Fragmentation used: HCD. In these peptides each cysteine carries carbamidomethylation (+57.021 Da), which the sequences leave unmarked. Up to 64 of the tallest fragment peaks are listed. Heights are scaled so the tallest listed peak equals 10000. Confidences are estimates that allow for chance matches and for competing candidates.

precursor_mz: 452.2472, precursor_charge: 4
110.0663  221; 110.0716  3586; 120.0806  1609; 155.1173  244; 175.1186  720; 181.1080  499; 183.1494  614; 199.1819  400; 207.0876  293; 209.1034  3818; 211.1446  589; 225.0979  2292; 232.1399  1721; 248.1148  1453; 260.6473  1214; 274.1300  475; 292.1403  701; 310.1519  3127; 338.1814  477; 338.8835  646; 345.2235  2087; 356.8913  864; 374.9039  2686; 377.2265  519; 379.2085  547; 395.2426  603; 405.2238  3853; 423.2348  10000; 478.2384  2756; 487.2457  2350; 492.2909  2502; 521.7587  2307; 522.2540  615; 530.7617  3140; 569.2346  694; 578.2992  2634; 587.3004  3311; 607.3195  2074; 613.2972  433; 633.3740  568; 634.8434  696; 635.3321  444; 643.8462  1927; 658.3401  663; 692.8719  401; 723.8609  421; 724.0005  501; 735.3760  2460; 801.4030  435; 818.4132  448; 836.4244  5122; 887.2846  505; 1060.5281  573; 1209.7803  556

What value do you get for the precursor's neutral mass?
That works out to 1804.960 Da: (m/z − 1.00728) × 4.

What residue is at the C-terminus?
R (arginine).

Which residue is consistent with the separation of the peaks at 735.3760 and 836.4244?
A residue mass of 101.0477, that of threonine (T), matches the observed gap of 101.0484.

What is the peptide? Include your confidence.
1. HATLPLLSHTQDFLGR [confident]

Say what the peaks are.
Imm-H (110.0716), Imm-F (120.0806), y1 (175.1186), a2 (181.1080), internal-LP-CO (183.1494), internal-SH-H2O (207.0876), b2 (209.1034), internal-LP (211.1446), internal-SH (225.0979), y2 (232.1399), b5++ (260.6473), b3-H2O (292.1403), b3 (310.1519), internal-LSH (338.1814), y3 (345.2235), a4 (395.2426), b4-H2O (405.2238), b4 (423.2348), y8-H2O++ (478.2384), y8++ (487.2457), y4 (492.2909), y9-H2O++ (521.7587), y9-NH3++ (522.2540), y9++ (530.7617), y10-H2O++ (578.2992), y10++ (587.3004), y5 (607.3195), b6 (633.3740), y11-H2O++ (634.8434), y11-NH3++ (635.3321), y11++ (643.8462), y6 (735.3760), y7-H2O (818.4132), y7 (836.4244)